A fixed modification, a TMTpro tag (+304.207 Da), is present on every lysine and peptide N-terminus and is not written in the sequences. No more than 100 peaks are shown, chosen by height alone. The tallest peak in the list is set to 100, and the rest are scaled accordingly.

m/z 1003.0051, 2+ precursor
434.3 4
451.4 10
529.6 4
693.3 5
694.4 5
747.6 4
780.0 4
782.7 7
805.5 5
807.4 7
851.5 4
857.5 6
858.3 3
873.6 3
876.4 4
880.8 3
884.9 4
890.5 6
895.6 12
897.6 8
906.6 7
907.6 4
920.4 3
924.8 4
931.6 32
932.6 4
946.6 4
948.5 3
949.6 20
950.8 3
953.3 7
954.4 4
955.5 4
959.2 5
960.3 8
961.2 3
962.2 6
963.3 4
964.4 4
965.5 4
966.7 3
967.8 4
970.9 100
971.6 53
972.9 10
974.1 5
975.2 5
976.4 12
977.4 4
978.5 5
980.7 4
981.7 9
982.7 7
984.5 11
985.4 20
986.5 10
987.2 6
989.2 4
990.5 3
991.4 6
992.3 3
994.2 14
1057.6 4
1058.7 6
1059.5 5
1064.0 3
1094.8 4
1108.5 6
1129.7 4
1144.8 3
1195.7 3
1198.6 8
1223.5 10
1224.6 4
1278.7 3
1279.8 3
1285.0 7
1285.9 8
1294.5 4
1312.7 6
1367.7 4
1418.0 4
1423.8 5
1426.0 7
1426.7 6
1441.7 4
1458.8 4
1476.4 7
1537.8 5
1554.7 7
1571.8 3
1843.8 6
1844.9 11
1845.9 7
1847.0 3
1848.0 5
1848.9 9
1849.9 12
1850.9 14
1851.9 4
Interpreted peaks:
ion	m/z
y1	451.4
y4	782.7
y5	897.6
y7	1198.6
y10	1571.8
b4	807.4
b6	1108.5
b7	1223.5
b8	1294.5
b9	1441.7
parent-H2O²⁺	994.2
b7 M+1	1224.6
What it could be: {"EEEDWDDAFIK": "good, 90%"}
Molecular formula: C78[13C]14H135N15[15N]4O30
Mass error: -0.8 ppm
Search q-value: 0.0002
Neutral mass: 2003.996 Da
Residues the ladder does not order: E2-D4, W5-D6

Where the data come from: The material is from Homo sapiens. Conditions of this sample: strain: HEK293T; material: cultured cells; extract: AHA-labelled newly synthesized proteins, streptavidin enrichment. Digestion was done with trypsin. Instrument used: Orbitrap Fusion Lumos. Fragmentation used: CID. Fragments were measured at unit resolution, so match them within 0.5 m/z.